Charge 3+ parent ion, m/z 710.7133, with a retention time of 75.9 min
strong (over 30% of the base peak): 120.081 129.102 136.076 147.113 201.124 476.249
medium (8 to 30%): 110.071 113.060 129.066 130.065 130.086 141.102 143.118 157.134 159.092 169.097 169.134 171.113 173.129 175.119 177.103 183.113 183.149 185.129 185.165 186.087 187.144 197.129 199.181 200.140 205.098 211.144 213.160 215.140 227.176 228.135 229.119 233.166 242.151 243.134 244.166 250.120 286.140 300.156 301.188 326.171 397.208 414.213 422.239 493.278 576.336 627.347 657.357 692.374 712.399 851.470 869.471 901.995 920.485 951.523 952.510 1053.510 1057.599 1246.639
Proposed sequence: GGLPALDLFPTQDLQAAFQK
Confidence in the match: 90%
Molecular formula: C98H152N24O29
Theoretical neutral mass: 2129.1157 Da
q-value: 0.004
Peptide ends: one end was not made by the enzyme
Residues whose order the peaks leave open: G1-L3, P4-F9, P10-Q12, D13-L14, Q15-A16, F18-Q19
Fragment annotation:
- immonium F, 120.081
- y(1)-H2O, 129.102
- y(1), 147.113
- y(4)-NH3, 476.249
- y(3), 422.239
- b(3), 228.135
- internal ALD, 300.156
- internal PALD, 397.208
- internal PALDLF, 657.357
- a(3), 200.140
- y(8), 920.485
- y(6), 692.374
- y(1)-NH3, 130.086
- y(11), 1246.639
- y(4), 493.278

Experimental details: Proteins were proteolysed with trypsin. The instrument in this experiment was Orbitrap Exploris 480; ions were fragmented by HCD.